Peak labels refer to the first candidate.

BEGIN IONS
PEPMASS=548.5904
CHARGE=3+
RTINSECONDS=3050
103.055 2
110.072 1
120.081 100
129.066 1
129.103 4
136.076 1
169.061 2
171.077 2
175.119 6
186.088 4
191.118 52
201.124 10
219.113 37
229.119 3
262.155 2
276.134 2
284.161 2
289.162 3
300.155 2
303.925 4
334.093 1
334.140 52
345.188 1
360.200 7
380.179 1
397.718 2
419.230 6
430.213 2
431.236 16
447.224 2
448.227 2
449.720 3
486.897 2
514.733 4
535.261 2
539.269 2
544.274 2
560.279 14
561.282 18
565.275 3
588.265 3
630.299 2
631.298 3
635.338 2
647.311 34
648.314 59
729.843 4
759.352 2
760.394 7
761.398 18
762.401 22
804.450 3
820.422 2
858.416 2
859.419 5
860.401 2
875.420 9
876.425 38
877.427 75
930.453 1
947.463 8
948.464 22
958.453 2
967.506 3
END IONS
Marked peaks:
H immonium 110.07
F immonium 120.08
Y immonium 136.08
b2-NH3 169.06
y1 175.12
b2 186.09
y3 345.19
y7++ 380.18
y14+++ 486.90
y10++ 514.73
y5 565.28
y11++ 588.27
y14++ 729.84
y7 759.35
Best hit: GQP(+15.99)GLFGPDGHGYP(+15.99)GR
How sure: 0.40

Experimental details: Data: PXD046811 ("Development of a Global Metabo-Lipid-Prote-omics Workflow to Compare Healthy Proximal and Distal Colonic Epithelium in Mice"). organism=Mus musculus. Sample details: genotype: wild type; health: healthy. Enzymatic digestion was performed using trypsin. Fragmentation: HCD; instrument: Q Exactive HF-X.